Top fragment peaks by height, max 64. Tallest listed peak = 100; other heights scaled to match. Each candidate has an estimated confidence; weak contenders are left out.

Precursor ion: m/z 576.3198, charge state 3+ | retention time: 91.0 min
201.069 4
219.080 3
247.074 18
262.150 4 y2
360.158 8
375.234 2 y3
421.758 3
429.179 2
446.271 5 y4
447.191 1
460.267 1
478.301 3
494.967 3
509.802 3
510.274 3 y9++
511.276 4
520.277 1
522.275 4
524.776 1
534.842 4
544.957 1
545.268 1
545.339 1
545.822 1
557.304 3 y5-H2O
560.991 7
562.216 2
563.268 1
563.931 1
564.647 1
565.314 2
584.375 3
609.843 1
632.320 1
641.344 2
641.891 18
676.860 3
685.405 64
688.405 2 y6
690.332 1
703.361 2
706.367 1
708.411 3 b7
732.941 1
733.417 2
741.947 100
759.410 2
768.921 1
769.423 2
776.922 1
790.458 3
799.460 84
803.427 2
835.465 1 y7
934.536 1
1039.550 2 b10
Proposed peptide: APALNIQPSFIEALSR (0.90)
Chemical formula: C78H127N21O23
Calculated mass: 1725.9414 Da
Precursor error: -2.2 ppm
Bonds covered: 6 of 15
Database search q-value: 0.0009
Order not fixed by the main ion series: A1-Q7, P8-S9, I11-E12, S15-R16

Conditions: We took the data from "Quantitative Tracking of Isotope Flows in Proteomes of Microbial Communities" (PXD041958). Sample details: organism: acid mine drainage microbial community; material: biofilm; time: time point 0; setting: laboratory bioreactor, 40 °C, aerobic. Cleaved with trypsin. Instrument used: LTQ Orbitrap Velos. Fragmentation used: CID.